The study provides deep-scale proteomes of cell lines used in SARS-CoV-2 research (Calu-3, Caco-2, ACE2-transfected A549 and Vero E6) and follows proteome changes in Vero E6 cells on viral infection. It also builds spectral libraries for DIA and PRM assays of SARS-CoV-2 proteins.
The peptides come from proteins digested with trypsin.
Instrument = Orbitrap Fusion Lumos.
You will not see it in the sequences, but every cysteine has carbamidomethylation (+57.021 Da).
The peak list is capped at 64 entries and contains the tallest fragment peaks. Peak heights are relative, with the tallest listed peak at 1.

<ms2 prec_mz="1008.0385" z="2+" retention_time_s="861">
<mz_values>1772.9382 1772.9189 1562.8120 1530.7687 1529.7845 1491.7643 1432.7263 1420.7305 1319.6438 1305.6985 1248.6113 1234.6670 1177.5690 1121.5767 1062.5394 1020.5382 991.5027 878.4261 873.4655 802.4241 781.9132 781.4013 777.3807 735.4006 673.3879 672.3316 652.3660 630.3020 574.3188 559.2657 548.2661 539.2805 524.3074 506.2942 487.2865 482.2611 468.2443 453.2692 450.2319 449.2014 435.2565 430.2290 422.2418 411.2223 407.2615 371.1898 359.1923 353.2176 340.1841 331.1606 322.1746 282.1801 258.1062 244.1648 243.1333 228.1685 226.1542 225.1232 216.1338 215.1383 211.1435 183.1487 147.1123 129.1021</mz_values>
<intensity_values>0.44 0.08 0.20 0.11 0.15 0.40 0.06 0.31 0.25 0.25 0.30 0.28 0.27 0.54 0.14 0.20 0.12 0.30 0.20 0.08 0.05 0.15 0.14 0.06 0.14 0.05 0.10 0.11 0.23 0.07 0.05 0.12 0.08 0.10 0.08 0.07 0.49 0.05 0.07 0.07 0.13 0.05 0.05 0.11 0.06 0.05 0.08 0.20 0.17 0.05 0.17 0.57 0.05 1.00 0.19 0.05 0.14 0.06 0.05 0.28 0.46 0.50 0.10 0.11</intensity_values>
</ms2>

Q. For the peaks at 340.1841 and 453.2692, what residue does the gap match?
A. The gap equals 113.0851 and corresponds to leucine or isoleucine (L/I), which has a residue mass of 113.0841.

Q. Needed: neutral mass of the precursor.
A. It is 2014.062 Da, since (m/z − 1.00728) × 2 gives that value.

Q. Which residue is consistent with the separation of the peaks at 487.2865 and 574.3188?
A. The gap equals 87.0323 and corresponds to serine (S), which has a residue mass of 87.0320.

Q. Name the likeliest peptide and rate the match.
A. ELPLAADALTFAEVSKDPK (confidence 0.99)

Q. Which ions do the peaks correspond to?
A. 129.1021 = y1-H2O, 147.1123 = y1, 183.1487 = internal LP-CO, 211.1435 = internal LP, 215.1383 = a2, 216.1338 = internal SK, 225.1232 = b2-H2O, 226.1542 = y2-H2O, 243.1333 = b2, 244.1648 = y2, 258.1062 = internal AAD, 282.1801 = internal PLA, 322.1746 = b3-H2O, 331.1606 = internal SKD, 340.1841 = b3, 353.2176 = internal PLAA, 359.1923 = y3, 371.1898 = internal LAAD, 430.2290 = internal VSKD, 435.2565 = b4-H2O, 449.2014 = internal TFAE, 453.2692 = b4, 468.2443 = internal PLAAD, 487.2865 = y4, 506.2942 = b5-H2O, 524.3074 = b5, 539.2805 = internal PLAADA, 574.3188 = y5, 673.3879 = y6, 781.4013 = b8, 781.9132 = y15++, 802.4241 = y7, 873.4655 = y8, 1020.5382 = y9, 1121.5767 = y10, 1234.6670 = y11, 1305.6985 = y12, 1420.7305 = y13, 1491.7643 = y14, 1562.8120 = y15, 1772.9382 = y17

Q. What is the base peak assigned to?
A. It is y2 at m/z 244.1648: the last 2 residues (PK), charge 1+.